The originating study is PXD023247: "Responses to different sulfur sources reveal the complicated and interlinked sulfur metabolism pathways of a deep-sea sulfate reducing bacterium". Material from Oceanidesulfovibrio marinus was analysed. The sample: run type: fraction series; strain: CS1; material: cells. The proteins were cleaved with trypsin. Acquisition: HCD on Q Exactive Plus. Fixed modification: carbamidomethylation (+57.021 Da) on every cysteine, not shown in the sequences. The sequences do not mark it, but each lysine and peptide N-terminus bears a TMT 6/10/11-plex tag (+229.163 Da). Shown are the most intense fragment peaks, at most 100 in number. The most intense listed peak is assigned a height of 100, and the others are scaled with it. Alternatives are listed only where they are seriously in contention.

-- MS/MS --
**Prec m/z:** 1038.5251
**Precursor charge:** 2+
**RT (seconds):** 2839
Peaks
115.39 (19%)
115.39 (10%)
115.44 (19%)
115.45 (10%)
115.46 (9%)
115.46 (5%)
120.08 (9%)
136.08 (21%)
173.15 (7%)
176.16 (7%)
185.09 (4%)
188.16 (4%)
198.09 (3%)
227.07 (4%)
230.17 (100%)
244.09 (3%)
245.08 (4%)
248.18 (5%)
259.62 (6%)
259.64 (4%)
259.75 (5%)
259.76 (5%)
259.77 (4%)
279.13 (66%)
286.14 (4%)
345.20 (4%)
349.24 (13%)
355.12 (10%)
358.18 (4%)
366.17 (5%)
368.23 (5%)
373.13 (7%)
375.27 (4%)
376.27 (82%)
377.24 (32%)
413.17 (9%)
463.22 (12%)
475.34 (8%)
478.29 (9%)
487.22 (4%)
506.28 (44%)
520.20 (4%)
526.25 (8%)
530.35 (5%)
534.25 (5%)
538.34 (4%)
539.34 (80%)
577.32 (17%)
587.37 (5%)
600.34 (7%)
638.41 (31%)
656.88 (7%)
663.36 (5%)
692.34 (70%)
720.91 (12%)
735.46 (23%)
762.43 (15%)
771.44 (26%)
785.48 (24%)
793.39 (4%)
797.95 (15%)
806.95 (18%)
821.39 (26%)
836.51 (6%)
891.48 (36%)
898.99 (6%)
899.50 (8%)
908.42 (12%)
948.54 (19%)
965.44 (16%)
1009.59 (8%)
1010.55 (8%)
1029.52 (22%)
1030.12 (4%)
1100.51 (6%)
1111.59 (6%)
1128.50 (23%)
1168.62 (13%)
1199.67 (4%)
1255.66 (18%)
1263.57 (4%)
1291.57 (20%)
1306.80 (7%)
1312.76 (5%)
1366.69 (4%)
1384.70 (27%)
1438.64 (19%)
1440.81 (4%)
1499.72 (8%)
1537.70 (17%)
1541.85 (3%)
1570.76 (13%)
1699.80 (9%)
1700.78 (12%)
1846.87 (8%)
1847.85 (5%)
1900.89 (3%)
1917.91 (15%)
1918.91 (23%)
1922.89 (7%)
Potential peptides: {"FEADESGYYFVYK": "99%"}
Precursor mass error: +3.0 ppm; Bond coverage: 12 of 12; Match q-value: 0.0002; Precursor neutral mass: 2075.036 Da; Order not fixed by the main ion series: none
Explained peaks: {"imm. F": 120.08, "imm. Y": 136.08, "int DE-18": 227.07, "whole tag": 230.17, "int DE": 245.08, "a1": 349.24, "y1": 376.27, "b1": 377.24, "a2": 478.29, "b2": 506.28, "y2": 539.34, "b3": 577.32, "y3": 638.41, "b4": 692.34, "y4": 785.48, "a5": 793.39, "b5": 821.39, "b6": 908.42, "y5": 948.54, "b7": 965.44, "precursor-18^2": 1029.52, "a8": 1100.51, "y6": 1111.59, "b8": 1128.50, "y7": 1168.62, "y8": 1255.66, "a9": 1263.57, "b9": 1291.57, "y9-18": 1366.69, "y9": 1384.70, "b10": 1438.64, "y10": 1499.72, "b11": 1537.70, "y11": 1570.76, "y12": 1699.80, "b12": 1700.78}